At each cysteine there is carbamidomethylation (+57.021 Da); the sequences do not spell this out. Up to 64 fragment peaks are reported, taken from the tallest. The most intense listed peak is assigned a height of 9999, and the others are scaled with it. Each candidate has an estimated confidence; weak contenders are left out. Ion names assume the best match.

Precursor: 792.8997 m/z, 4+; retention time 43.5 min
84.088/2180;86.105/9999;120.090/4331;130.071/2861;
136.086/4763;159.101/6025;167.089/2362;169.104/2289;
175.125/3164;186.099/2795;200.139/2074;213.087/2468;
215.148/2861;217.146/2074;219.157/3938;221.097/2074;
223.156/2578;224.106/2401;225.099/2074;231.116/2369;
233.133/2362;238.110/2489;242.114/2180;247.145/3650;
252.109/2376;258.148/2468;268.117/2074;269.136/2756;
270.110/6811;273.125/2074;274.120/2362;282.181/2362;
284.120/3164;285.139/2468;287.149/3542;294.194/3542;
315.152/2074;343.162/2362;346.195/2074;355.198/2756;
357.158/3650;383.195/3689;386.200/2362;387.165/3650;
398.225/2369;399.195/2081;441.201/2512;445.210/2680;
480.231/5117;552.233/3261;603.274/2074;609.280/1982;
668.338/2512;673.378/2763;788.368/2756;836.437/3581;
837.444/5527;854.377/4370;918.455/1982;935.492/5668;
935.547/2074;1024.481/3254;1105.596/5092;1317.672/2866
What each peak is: {"y7": 935.492, "y9": 1105.596, "y6": 836.437, "b5": 552.233, "y5": 673.378}
Sequence: YGTTEIEPALATSWDISLDGLVYTFHLR
Confidence in the match: low

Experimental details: Sample details: organism: Helicobacter pylori. Protease used: trypsin.